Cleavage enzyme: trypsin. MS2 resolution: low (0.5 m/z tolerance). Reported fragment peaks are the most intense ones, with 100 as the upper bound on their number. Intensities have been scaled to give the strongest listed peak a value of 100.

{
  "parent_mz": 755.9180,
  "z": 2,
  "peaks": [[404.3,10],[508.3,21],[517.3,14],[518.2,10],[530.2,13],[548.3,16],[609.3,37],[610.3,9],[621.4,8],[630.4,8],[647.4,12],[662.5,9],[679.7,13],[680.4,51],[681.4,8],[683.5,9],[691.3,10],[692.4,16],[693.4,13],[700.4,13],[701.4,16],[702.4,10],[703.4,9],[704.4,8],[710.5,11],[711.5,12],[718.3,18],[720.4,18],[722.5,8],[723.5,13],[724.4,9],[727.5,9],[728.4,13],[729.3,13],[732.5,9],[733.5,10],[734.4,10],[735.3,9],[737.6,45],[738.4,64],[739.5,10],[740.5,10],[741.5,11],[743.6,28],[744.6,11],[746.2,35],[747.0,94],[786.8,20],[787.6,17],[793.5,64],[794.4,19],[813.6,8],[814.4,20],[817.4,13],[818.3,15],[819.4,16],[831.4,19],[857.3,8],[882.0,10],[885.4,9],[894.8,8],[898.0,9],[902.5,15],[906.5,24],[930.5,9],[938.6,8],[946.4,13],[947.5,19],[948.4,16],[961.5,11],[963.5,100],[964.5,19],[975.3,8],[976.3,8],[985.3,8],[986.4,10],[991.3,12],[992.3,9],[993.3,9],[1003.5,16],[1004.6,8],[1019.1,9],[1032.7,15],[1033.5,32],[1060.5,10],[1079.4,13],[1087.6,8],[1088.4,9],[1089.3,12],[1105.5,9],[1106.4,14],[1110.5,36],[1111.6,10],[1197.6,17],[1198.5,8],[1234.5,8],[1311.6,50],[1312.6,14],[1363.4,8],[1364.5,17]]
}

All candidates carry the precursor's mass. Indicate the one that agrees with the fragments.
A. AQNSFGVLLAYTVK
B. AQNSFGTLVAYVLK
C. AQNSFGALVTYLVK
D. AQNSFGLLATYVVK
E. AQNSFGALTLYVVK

Select D (AQNSFGLLATYVVK). Compare the matched b and y ions: 12 for A, 10 for B, 9 for C, 16 for D and 12 for E.

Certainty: almost certain, 99%
Peak annotations: 508.3 is y4; 609.3 is y5; 680.4 is y6; 793.5 is y7; 906.5 is y8; 963.5 is y9; 1110.5 is y10; 1197.6 is y11; 1311.6 is y12; 548.3 is b5; 718.3 is b7; 831.4 is b8; 902.5 is b9; 1003.5 is b10; 530.2 is b5-18; 885.4 is b9-17; 747.0 is prec-18^2; 610.3 is y5 13C; 681.4 is y6 13C; 794.4 is y7 13C; 964.5 is y9 13C; 1004.6 is b10 13C; 1111.6 is y10 13C; 1198.5 is y11 13C; 1312.6 is y12 13C